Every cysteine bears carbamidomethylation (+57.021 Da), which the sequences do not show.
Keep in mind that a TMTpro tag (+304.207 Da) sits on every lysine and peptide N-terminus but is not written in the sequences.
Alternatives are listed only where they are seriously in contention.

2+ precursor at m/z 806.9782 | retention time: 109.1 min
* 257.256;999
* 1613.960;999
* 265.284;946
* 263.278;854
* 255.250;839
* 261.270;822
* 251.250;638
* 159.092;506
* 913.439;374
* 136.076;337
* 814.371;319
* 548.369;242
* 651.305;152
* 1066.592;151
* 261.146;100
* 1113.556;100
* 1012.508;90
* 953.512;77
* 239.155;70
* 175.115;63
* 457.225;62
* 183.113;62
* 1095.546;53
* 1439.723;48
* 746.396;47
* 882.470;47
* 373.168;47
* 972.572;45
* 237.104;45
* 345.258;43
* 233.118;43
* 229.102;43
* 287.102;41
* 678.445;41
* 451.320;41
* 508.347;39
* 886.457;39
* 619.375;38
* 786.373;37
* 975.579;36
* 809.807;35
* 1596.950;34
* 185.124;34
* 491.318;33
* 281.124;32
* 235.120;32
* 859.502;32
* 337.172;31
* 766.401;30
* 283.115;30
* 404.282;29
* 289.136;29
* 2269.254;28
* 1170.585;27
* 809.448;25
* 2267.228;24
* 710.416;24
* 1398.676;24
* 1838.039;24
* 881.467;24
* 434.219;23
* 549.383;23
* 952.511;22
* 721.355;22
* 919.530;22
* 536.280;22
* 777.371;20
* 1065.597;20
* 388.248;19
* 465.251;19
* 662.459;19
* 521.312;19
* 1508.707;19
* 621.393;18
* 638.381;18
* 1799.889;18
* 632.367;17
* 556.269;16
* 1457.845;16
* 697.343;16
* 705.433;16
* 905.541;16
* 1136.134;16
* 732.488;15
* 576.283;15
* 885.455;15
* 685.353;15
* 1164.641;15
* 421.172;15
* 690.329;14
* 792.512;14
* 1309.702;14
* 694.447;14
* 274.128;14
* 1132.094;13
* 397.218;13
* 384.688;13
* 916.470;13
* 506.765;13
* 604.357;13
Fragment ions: 451.320 [y1 +K], 548.369 [y2 +P], 732.488 [y4 +AI], 975.579 [y7 +AGD], 404.282 [b1 +V], 491.318 [b2 +S], 638.381 [b3 +F], 881.467 [b6 +AGD], 952.511 [b7 +A], 1065.597 [b8 +I]
Ranked matches:
* VSFAGDAIPK, high, 90%
Modified residues: only the fixed ones | Elemental formula: C62[13C]14H123N13[15N]4O20 | Precursor mass error: -3.9 ppm | Share of listed intensity explained: 4% | Bonds covered: 7 of 9 | Order not fixed by the main ion series: A4-D6

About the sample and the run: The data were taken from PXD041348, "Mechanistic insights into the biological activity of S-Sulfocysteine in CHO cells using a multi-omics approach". The sample derives from Cricetulus griseus. Sample details: run type: fraction series; strain: CHO-K1 GS; material: cells; extract: tryptic peptides, high pH reversed-phase fraction; fraction: fraction 3. Digestion was done with trypsin. For these measurements the instrument was timsTOF Pro.